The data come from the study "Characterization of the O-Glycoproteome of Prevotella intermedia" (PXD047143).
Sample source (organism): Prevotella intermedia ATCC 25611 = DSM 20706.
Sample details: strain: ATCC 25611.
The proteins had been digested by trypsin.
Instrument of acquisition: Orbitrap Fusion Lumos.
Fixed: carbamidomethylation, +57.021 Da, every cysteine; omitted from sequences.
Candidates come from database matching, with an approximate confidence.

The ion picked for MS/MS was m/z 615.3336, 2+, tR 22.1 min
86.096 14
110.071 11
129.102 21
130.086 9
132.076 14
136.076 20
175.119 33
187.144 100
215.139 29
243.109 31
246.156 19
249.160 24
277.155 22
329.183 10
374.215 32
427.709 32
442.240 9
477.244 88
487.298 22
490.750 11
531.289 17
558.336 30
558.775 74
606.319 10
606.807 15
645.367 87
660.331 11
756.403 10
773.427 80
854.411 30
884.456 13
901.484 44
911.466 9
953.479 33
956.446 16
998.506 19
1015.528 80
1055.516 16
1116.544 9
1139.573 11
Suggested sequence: TINQQSAIQAR
Probability: 0.99
Mods: none
Elemental formula: C50H88N18O18
Error: +0.2 ppm
What each peak is:
m/z 86.096: Imm-L/I
m/z 175.119: y1
m/z 187.144: a2
m/z 215.139: b2
m/z 243.109: int NQ
m/z 246.156: y2
m/z 329.183: b3
m/z 374.215: y3
m/z 442.240: y8-H2O^2+
m/z 487.298: y4
m/z 558.336: y5
m/z 645.367: y6
m/z 756.403: y7-NH3
m/z 773.427: y7
m/z 884.456: y8-NH3
m/z 901.484: y8
m/z 998.506: y9-NH3
m/z 1015.528: y9